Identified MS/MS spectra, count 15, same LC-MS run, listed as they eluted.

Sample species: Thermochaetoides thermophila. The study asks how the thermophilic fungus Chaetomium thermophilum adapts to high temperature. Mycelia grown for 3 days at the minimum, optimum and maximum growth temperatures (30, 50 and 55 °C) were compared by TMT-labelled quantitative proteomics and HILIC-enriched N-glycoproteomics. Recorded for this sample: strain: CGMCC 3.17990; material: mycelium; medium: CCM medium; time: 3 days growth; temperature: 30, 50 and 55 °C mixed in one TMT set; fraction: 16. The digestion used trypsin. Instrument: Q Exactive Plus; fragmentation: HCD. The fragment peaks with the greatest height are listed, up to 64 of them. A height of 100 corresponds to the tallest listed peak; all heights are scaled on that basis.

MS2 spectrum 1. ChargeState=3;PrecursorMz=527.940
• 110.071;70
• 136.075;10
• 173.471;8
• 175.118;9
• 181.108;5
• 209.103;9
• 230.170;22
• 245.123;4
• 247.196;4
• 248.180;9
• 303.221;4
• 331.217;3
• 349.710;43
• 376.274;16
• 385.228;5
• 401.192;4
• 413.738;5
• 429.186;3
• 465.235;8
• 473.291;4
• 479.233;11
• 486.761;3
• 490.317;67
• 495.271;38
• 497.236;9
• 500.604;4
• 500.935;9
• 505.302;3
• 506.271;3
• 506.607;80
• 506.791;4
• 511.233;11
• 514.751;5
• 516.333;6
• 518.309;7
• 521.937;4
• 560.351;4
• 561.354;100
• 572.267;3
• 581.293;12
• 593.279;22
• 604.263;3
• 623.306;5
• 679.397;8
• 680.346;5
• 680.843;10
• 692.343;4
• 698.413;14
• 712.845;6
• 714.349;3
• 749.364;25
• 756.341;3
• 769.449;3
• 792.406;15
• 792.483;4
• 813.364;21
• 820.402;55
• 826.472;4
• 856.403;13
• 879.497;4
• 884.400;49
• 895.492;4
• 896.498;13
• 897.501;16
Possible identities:
#1 (tmt)-TM(ox)DYGAHANK(tmt), confident
Protein match: COP9 signalosome complex subunit 5 (CTHT_0026970, G0S6V1) | Species: Chaetomium thermophilum | Measured neutral mass: 1580.798 Da
Peak labels:
ion	m/z
y1	376.274
y2	490.317
y3	561.354
y4	698.413
y4(2+)	349.710
y5	769.449
y5(2+)	385.228
y6	826.472
y6(2+)	413.738
y7(2+)	495.271
b1	331.217
b3	593.279
b4	756.341
b5	813.364
b6	884.400
b7(2+)	511.233
y2-17	473.291
y7-17(2+)	486.761
b4-64	692.343
b5-64	749.364
b6-64	820.402
a1	303.221
a6	856.403
p-64(3+)	506.607
p-18(3+)	521.937
int AH-28	181.108
int AH	209.103
int YGAH	429.186
imm. H	110.071
imm. Y	136.075
whole tag	230.170

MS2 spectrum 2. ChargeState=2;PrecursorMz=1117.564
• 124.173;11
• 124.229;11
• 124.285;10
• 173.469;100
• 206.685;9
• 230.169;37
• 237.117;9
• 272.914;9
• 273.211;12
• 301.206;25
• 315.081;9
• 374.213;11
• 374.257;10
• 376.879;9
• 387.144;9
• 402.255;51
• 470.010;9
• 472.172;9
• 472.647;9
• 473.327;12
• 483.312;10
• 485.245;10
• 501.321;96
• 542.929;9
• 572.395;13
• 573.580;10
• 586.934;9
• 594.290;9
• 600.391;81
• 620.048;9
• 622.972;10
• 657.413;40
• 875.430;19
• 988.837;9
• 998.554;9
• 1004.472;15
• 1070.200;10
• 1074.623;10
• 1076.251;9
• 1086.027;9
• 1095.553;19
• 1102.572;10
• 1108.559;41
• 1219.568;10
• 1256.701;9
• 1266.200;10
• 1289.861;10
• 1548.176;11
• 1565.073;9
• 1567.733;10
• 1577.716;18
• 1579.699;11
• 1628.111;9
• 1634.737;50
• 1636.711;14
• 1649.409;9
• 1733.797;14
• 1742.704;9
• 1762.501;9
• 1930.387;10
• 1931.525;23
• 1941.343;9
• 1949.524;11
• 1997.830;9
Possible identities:
#1 (tmt)-ATVVGPSSSSQEGGTSAQAAGR, fairly confident
Protein match: Putative nuclear fusion protein (CTHT_0053160, G0SDV8) | Species: Chaetomium thermophilum | Measured neutral mass: 2233.113 Da
Peak labels:
ion	m/z
y4	374.213
y10	875.430
y11	1004.472
y13	1219.568
y17	1577.716
y18	1634.737
y19	1733.797
b1	301.206
b2	402.255
b3	501.321
b4	600.391
b5	657.413
y5-17	485.245
b3-18	483.312
a1	273.211
a2	374.257
a3	473.327
a4	572.395
p-18(2+)	1108.559
whole tag	230.169

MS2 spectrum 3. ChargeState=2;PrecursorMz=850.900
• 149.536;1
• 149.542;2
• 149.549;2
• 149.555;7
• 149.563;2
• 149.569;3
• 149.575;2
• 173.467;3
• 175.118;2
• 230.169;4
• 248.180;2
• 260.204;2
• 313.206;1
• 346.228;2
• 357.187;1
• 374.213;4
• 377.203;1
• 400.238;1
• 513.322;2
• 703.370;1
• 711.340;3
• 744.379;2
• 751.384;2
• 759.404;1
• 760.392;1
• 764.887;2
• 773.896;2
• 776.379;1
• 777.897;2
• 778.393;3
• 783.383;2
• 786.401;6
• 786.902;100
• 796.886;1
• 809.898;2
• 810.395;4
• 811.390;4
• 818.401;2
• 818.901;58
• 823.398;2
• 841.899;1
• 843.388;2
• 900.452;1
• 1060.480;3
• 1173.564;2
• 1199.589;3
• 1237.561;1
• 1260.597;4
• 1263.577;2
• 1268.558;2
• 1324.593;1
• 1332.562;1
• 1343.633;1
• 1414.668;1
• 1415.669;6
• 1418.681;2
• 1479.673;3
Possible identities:
#1 (tmt)-M(ox)SIC(cam)NM(ox)SIEAGAR, fairly confident
Protein match: 3-isopropylmalate dehydratase (CTHT_0030240, G0S3Q4) | Species: Chaetomium thermophilum | Measured neutral mass: 1699.785 Da
Peak labels:
ion	m/z
y1	175.118
y4	374.213
y7	703.370
y11	1237.561
y12	1324.593
b1	377.203
y4-17	357.187
y9-64	900.452
y10-64	1060.480
y11-64	1173.564
y12-64	1260.597
b2-64	400.238
b3-64	513.322
b9-64	1263.577
p-64(2+)	818.901
p-18(2+)	841.899
whole tag	230.169

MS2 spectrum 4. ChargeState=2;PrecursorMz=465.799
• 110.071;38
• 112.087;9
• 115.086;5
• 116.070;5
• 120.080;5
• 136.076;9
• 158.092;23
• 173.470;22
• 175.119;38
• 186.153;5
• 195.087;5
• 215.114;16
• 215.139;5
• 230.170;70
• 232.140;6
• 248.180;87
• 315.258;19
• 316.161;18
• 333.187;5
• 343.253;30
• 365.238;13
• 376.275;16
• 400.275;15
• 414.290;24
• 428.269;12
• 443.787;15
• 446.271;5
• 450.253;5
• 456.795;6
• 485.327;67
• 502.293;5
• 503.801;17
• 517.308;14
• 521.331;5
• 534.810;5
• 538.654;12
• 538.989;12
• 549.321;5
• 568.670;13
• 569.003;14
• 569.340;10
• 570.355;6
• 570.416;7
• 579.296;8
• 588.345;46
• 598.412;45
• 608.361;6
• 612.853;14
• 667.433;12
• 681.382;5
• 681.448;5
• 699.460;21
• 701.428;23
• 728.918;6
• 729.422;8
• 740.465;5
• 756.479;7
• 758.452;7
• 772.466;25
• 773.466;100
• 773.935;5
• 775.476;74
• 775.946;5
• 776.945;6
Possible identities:
#1 (tmt)-LAAITGR, confident
Protein match: Mitochondrial GTPase mss1-like protein (CTHT_0061680, G0SFD7) | Species: Chaetomium thermophilum | Measured neutral mass: 929.583 Da
Peak labels:
ion	m/z
y1	175.119
y2	232.140
y3	333.187
y4	446.271
y5	517.308
y6	588.345
b1	343.253
b2	414.290
b3	485.327
b4	598.412
b5	699.460
b6	756.479
y1-17	158.092
y2-17	215.114
y3-17	316.161
b5-18	681.448
a1	315.258
a4	570.416
p-18(2+)	456.795
imm. R-17	112.087
whole tag	230.170

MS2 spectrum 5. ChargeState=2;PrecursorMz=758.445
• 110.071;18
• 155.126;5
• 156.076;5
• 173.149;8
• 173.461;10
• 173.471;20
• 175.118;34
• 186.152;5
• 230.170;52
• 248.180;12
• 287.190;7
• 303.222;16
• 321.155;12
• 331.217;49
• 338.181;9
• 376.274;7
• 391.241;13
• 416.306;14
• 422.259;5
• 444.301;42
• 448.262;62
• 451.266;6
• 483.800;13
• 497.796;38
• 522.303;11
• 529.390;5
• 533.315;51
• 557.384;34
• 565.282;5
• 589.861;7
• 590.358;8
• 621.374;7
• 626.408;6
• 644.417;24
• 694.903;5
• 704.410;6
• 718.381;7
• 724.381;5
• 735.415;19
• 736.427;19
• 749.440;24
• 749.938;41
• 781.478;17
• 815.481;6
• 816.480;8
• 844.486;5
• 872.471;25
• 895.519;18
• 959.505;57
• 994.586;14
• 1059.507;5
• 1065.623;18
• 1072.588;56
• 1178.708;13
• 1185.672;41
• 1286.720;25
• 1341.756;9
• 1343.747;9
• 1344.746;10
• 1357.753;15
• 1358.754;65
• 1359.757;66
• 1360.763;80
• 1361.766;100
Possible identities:
#1 (tmt)-TILSHNVAIYR, confident
Protein match: NADH-cytochrome b5 reductase (CTHT_0022690, G0S4G1) | Species: Chaetomium thermophilum | Measured neutral mass: 1514.875 Da
Peak labels:
ion	m/z
y1	175.118
y2	338.181
y3	451.266
y4	522.303
y5	621.374
y6	735.415
y7	872.471
y8	959.505
y9	1072.588
y10	1185.672
b1	331.217
b2	444.301
b3	557.384
b4	644.417
b5	781.478
b5(2+)	391.241
b6	895.519
b6(2+)	448.262
b7	994.586
b7(2+)	497.796
b8	1065.623
b8(2+)	533.315
b9	1178.708
b9(2+)	589.861
y2-17	321.155
y6-17	718.381
b4-18	626.408
a1	303.222
a2	416.306
a3	529.390
p-18(2+)	749.440
p-17(2+)	749.938
imm. H	110.071
whole tag	230.170
b9(2+)+i	590.358

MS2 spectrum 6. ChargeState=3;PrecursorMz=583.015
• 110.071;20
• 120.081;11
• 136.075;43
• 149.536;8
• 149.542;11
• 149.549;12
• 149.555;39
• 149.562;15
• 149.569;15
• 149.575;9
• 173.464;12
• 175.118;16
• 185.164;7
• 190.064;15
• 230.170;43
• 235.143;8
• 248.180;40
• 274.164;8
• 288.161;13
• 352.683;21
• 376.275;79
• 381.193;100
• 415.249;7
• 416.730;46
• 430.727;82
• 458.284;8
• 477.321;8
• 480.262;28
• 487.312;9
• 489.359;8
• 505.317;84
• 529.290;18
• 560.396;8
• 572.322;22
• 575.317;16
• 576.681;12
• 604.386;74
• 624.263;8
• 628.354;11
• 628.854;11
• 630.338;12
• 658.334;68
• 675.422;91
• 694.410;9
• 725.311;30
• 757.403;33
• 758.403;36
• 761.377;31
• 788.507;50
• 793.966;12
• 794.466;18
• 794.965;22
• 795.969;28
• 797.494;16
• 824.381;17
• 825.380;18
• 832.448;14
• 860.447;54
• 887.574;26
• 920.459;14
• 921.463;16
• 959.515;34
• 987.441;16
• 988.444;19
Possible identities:
#1 (tmt)-LLSSEAEIADLK(tmt), fairly confident
Protein match: Uncharacterized protein (CTHT_0043130, G0SAQ6) | Species: Chaetomium thermophilum | Measured neutral mass: 1746.023 Da
Peak labels:
ion	m/z
y1	376.275
y2	489.359
y3	604.386
y4	675.422
y5	788.507
b7	959.515
whole tag	230.170

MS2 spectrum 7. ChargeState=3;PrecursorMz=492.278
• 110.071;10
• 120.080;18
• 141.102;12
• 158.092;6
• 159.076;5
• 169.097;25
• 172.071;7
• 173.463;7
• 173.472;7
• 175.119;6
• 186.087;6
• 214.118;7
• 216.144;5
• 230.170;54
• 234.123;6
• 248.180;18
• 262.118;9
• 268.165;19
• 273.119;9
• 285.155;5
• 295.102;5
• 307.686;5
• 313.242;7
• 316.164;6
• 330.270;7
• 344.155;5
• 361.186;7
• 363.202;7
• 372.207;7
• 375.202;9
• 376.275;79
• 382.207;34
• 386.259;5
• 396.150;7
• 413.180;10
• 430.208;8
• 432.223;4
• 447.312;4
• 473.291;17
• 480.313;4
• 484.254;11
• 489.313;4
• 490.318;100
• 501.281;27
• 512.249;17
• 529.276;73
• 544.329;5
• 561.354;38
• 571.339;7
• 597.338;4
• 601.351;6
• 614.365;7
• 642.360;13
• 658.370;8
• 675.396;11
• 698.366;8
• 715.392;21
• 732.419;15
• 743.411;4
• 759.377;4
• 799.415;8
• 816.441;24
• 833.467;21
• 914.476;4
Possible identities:
#1 (tmt)-DIDAVNGAGGK(tmt), fairly confident
Protein match: Complex ATPase-like protein (CTHT_0046320, G0S9L5) | Species: Chaetomium thermophilum | Measured neutral mass: 1473.812 Da
Peak labels:
ion	m/z
y1	376.275
y3	490.318
y4	561.354
y6	732.419
b5	743.411
b7	914.476
y3-17	473.291
y4-17	544.329
y5-17	601.351
y6-17	715.392
int GAG	186.087
int AVN	285.155
whole tag	230.170

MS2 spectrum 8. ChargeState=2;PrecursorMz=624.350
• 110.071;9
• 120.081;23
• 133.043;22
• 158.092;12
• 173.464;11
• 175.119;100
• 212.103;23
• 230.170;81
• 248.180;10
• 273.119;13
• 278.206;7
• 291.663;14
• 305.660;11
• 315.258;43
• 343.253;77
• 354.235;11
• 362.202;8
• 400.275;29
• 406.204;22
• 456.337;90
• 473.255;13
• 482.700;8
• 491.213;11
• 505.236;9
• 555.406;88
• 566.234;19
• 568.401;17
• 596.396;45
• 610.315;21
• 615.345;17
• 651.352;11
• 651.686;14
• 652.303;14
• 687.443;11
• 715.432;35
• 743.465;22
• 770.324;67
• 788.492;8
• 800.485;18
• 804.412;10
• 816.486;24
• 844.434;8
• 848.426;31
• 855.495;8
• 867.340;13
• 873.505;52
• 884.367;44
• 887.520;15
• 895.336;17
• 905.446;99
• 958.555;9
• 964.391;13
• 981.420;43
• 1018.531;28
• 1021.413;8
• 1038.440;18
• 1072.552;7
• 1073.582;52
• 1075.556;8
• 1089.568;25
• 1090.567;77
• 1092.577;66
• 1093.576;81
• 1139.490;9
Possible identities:
#1 (tmt)-LGPVFGSADR, confident
Protein match: L-type lectin-like domain-containing protein (CTHT_0023750, G0S517) | Species: Chaetomium thermophilum | Measured neutral mass: 1246.685 Da
Peak labels:
ion	m/z
y1	175.119
y5	505.236
y6	652.303
y8	848.426
y9	905.446
b1	343.253
b2	400.275
b4	596.396
b5	743.465
b6	800.485
b7	887.520
b8	958.555
b9	1073.582
y1-17	158.092
y2-17	273.119
a1	315.258
a4	568.401
p-18(2+)	615.345
imm. F	120.081
whole tag	230.170

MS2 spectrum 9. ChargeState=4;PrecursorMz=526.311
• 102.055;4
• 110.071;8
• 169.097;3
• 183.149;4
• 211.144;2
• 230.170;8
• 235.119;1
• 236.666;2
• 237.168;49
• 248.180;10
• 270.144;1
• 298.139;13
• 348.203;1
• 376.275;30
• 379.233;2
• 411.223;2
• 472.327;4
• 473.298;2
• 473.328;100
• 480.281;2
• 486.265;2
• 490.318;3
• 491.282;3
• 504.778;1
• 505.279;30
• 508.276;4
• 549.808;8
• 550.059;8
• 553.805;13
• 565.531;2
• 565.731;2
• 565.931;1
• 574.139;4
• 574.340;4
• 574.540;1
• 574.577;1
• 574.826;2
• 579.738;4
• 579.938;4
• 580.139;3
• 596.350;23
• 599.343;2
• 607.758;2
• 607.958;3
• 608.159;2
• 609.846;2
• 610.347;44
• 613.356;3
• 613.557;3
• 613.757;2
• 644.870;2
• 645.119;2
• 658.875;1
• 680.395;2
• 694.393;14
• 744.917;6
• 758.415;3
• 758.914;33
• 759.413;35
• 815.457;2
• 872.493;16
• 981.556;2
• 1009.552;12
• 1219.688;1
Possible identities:
#1 (tmt)-ELGTEIHPIPAEIPK(tmt), confident
Protein match: ATP-dependent RNA helicase DHH1 (CTHT_0018310, G0S2S5) | Species: Chaetomium thermophilum | Measured neutral mass: 2101.215 Da
Peak labels:
ion	m/z
y1	376.275
y2	473.328
y2(2+)	237.168
b5	759.413
b6	872.493
b7	1009.552
b7(2+)	505.279
b8(2+)	553.805
b9	1219.688
b9(2+)	610.347
b10(2+)	658.875
b11(2+)	694.393
b12(2+)	758.914
b13(2+)	815.457
a7	981.556
int PA	169.097
int PI-28	183.149
int PI	211.144
int HP	235.119
int PAE	298.139
int IHP	348.203
int PIPA	379.233
int IPAE	411.223
int PIPAE	508.276
imm. E	102.055
imm. H	110.071
whole tag	230.170

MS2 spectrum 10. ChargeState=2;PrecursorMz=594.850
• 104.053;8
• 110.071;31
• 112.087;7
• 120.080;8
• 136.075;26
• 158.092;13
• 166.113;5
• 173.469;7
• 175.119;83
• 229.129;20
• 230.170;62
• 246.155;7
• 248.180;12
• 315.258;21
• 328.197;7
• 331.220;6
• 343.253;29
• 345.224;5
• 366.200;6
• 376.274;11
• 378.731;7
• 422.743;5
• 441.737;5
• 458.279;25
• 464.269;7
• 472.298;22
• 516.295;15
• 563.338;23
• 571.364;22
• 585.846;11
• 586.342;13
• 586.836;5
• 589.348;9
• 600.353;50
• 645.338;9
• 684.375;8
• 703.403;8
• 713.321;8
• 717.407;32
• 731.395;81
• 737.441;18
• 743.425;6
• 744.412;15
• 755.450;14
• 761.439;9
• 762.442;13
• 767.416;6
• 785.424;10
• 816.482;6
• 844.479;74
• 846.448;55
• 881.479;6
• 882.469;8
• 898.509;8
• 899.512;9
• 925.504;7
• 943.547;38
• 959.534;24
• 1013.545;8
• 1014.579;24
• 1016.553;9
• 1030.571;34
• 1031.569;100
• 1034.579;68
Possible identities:
#1 (tmt)-IEQMLVAR, confident
Protein match: FAR1 domain-containing protein (CTHT_0071410, G0SFM8) | Species: Chaetomium thermophilum | Measured neutral mass: 1187.685 Da
Peak labels:
ion	m/z
y1	175.119
y2	246.155
y3	345.224
y5	589.348
y6	717.407
y7	846.448
b1	343.253
b2	472.298
b3	600.353
b4	731.395
b5	844.479
b6	943.547
b7	1014.579
y1-17	158.092
y2-17	229.129
y3-17	328.197
a1	315.258
a4	703.403
a5	816.482
p-18(2+)	585.846
p-17(2+)	586.342
imm. M	104.053
imm. R-17	112.087
whole tag	230.170

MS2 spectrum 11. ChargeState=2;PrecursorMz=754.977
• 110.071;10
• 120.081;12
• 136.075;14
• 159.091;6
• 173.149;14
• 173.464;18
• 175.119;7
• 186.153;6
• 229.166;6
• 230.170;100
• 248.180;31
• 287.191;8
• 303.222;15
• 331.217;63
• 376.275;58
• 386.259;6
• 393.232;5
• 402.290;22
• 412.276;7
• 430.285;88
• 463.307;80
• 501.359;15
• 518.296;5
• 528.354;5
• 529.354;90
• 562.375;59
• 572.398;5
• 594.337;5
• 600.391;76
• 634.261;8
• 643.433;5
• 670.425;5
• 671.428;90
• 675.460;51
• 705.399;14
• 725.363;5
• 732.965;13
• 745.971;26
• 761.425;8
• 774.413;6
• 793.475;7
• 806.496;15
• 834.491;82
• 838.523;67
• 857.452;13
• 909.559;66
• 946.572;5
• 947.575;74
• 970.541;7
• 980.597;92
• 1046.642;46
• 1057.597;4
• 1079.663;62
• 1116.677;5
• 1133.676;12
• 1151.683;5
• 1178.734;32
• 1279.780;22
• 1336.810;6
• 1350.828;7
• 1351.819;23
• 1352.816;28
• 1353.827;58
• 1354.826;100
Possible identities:
#1 (tmt)-TVVAAYLVSK(tmt), confident
Protein match: Beta-mannosidase B (CTHT_0073870, G0SHY9) | Species: Chaetomium thermophilum | Measured neutral mass: 1507.939 Da
Peak labels:
ion	m/z
y1	376.275
y2	463.307
y3	562.375
y4	675.460
y5	838.523
y6	909.559
y7	980.597
y8	1079.663
y9	1178.734
b1	331.217
b2	430.285
b3	529.354
b4	600.391
b5	671.428
b6	834.491
b7	947.575
b8	1046.642
b9	1133.676
b2-18	412.276
a1	303.222
a2	402.290
a3	501.359
a4	572.398
a5	643.433
a6	806.496
p-18(2+)	745.971
imm. Y	136.075
whole tag	230.170

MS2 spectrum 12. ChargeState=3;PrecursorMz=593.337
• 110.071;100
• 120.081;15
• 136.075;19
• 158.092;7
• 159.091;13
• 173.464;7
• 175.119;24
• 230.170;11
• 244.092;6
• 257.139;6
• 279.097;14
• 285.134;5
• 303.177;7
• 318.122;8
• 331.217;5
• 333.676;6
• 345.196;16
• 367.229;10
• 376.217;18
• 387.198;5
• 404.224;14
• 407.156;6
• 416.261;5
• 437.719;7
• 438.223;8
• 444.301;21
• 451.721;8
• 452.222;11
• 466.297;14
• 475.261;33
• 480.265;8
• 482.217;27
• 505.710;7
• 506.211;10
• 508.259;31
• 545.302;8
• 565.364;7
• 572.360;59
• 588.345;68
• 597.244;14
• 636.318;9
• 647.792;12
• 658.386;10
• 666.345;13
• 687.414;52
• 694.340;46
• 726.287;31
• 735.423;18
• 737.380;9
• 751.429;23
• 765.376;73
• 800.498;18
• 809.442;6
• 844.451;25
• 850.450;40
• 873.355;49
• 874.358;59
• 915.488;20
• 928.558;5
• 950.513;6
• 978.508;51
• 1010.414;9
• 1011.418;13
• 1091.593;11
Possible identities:
#1 (tmt)-TIQYDQLVLATGAR, confident
Protein match: Putative FAD binding protein (CTHT_0038400, G0S8K4) | Species: Chaetomium thermophilum | Measured neutral mass: 1776.989 Da
Peak labels:
ion	m/z
y1	175.119
y3	303.177
y4	404.224
y5	475.261
y6	588.345
y7	687.414
y8	800.498
y9	928.558
b1	331.217
b2	444.301
b3	572.360
b4	735.423
b5	850.450
b6	978.508
b7	1091.593
y1-17	158.092
y4-17	387.198
a6	950.513
int QYD	407.156
imm. Y	136.075
whole tag	230.170
Likely interfering peptide: (tmt)-DYWAHFEDFC(cam)R, 3+, precursor 592.26. Ions: y3 482.217, b2 508.259, y4 597.244, b3 694.340, y5 726.287, b4 765.376, y6 873.355, y7 1010.414

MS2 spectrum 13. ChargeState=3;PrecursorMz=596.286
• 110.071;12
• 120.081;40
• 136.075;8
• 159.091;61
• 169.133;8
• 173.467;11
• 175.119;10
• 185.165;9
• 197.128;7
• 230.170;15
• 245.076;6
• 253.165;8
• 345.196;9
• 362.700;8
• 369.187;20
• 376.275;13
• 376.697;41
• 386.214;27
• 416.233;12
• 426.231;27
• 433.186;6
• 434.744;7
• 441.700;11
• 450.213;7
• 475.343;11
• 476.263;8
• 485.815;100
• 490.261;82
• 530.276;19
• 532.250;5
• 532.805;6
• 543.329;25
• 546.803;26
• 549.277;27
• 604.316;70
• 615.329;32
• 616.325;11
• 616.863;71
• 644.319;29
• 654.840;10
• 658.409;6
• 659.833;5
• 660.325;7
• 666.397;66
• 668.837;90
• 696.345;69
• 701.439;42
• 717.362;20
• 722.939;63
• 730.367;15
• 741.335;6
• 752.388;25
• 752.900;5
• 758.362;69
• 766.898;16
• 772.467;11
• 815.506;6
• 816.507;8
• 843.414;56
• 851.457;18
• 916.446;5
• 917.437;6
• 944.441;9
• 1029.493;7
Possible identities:
#1 (tmt)-DANNNWFFYPNR, confident
Protein match: Dolichyl-phosphate-mannose--protein mannosyltransferase (CTHT_0008630, G0S039) | Species: Chaetomium thermophilum | Measured neutral mass: 1785.836 Da
Peak labels:
ion	m/z
y1	175.119
y3	386.214
y4	549.277
y5	696.345
y6	843.414
y7	1029.493
b1	345.196
b2	416.233
b3	530.276
b4	644.319
b5	758.362
b6	944.441
y3-17	369.187
y4-17	532.250
b5-17	741.335
a4	616.325
a5	730.367
a6	916.446
imm. F	120.081
imm. Y	136.075
imm. W	159.091
whole tag	230.170
Likely interfering peptide: (tmt)-AAGADHVQIDEPVLVFDLRPEVK(tmt), 5+, precursor 596.14. Ions: y1 376.275, y2 475.343, b5 615.329, y4 701.439, b6 752.388, b7 851.457

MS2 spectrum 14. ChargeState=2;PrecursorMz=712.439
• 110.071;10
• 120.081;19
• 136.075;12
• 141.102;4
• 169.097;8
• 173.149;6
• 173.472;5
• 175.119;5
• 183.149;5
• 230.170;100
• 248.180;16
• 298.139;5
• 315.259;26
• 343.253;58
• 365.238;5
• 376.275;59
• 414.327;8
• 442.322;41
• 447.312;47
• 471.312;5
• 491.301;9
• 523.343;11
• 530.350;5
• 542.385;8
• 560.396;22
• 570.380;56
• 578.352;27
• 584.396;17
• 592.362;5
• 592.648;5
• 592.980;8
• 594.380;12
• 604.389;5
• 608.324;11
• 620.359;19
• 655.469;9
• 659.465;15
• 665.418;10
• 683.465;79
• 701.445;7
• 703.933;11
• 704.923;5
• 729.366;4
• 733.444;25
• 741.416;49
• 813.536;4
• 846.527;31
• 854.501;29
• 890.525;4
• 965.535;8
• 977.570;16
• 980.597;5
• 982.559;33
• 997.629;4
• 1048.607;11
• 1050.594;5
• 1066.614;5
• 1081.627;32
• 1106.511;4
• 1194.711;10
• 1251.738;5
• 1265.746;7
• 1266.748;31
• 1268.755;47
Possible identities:
#1 (tmt)-LVQLYMAK(tmt), confident
Protein match: PCI domain-containing protein (CTHT_0005900, G0RY95) | Species: Chaetomium thermophilum | Measured neutral mass: 1422.863 Da
Peak labels:
ion	m/z
y1	376.275
y2	447.312
y3	578.352
y4	741.416
y5	854.501
y6	982.559
y7	1081.627
b1	343.253
b2	442.322
b3	570.380
b4	683.465
b5	846.527
b6	977.570
b7	1048.607
y6-17	965.535
a1	315.259
a2	414.327
a3	542.385
a4	655.469
p-17(2+)	703.933
imm. Y	136.075
whole tag	230.170

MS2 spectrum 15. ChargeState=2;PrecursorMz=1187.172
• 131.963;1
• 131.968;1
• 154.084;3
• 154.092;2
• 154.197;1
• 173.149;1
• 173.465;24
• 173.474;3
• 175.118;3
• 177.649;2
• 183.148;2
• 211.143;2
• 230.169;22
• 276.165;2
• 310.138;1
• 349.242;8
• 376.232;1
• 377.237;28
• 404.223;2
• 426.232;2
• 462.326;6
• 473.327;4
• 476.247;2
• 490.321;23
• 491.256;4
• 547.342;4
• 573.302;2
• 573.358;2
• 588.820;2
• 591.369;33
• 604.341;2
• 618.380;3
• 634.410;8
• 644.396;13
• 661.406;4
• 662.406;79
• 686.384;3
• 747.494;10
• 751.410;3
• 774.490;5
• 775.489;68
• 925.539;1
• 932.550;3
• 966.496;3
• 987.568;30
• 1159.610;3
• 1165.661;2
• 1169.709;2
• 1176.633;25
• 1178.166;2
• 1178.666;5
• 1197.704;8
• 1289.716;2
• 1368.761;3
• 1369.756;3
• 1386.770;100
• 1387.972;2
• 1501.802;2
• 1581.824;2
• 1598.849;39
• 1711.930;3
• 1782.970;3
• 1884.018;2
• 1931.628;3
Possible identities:
#1 (tmt)-FITALPDPIPLSQFISQTR, confident
Protein match: Endodeoxyribonuclease-like protein (CTHT_0030030, G0S8I7) | Species: Chaetomium thermophilum | Measured neutral mass: 2372.329 Da
Peak labels:
ion	m/z
y1	175.118
y2	276.165
y3	404.223
y4	491.256
y5	604.341
y6	751.410
y8	966.496
y10	1176.633
y10(2+)	588.820
y11	1289.716
y12	1386.770
y13	1501.802
y14	1598.849
y15	1711.930
y16	1782.970
y17	1884.018
b1	377.237
b2	490.321
b3	591.369
b4	662.406
b5	775.489
b7	987.568
b9	1197.704
y10-17	1159.610
y12-18	1368.761
y14-17	1581.824
b3-18	573.358
b4-18	644.396
a1	349.242
a2	462.326
a4	634.410
a5	747.494
a9	1169.709
p-18(2+)	1178.166
p-17(2+)	1178.666
int LP-28	183.148
int LP	211.143
int PDP	310.138
int PLSQ	426.232
int LSQF	476.247
int PLSQF	573.302
int PLSQFI	686.384
whole tag	230.169
y12-18+i	1369.756